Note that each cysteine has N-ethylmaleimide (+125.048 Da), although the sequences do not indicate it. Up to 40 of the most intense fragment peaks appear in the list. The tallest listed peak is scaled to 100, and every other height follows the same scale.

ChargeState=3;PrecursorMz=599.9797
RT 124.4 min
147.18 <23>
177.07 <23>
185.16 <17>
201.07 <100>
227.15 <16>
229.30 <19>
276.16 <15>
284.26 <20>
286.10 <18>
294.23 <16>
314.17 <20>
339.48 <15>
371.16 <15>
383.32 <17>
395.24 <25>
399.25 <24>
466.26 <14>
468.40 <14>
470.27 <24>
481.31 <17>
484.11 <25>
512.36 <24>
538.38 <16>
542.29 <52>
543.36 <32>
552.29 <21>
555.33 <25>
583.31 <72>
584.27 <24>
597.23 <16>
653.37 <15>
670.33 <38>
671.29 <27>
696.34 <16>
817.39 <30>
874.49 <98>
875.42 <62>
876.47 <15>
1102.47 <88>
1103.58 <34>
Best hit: IGLVEALCGFQFTFK (0.99)
Elemental formula: C86H128N18O22S; Bonds covered: 12 of 14; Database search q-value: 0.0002; Neutral mass: 1796.917 Da
Fragment annotation:
147.18	y1
294.23	y2
395.24	y3
542.29	y4
670.33	y5
817.39	y6
874.49	y7
1102.47	y8
284.26	b3
383.32	b4
512.36	b5
583.31	b6
696.34	b7
276.16	y2-H2O
653.37	y5-NH3
555.33	a6
584.27	b6 isotope
875.42	y7 isotope
1103.58	y8 isotope

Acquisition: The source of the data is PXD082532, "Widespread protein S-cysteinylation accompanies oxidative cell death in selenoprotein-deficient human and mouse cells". The study covers Homo sapiens and Mus musculus. Experimental condition: extract: in-gel tryptic digest. The peptides come from proteins digested with trypsin. Acquired on Orbitrap Fusion Lumos with HCD. MS2 resolution: low (0.5 m/z tolerance).